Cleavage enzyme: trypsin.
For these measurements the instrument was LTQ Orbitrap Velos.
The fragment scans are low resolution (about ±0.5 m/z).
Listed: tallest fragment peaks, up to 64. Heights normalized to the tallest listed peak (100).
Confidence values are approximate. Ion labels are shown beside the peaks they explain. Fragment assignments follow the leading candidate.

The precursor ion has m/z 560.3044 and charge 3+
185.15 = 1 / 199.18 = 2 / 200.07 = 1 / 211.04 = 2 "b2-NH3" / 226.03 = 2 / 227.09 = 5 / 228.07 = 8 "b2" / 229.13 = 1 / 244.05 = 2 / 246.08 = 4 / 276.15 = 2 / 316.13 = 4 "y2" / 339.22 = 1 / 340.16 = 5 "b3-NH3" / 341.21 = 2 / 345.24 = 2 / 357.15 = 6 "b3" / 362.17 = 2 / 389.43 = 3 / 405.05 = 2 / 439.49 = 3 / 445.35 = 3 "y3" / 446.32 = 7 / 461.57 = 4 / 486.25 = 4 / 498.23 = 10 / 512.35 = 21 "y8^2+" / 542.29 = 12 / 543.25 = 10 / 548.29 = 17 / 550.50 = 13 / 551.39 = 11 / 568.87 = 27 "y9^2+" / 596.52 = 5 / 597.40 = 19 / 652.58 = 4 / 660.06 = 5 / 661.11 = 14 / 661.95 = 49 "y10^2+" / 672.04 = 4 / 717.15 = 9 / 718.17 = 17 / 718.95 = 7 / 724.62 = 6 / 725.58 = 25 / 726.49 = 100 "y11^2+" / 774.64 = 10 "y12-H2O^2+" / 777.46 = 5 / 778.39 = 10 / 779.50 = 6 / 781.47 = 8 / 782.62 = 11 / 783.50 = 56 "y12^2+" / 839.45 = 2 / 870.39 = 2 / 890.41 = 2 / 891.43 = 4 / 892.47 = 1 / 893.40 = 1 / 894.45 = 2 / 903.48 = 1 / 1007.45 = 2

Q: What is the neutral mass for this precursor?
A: The m/z less the proton mass (1.00728), all multiplied by 3, is 1677.891 Da.

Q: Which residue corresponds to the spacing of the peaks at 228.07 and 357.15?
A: For a gap of 129.08, the match is glutamate (E), with residue mass 129.04.

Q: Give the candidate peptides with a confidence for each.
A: INEWLTLVEK(+8)EMR(+10) [near certain, 99%]

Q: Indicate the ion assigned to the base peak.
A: That's y11^2+ at m/z 726.49, in other words the last 11 residues (EWLTLVEKEMR), charge 2+.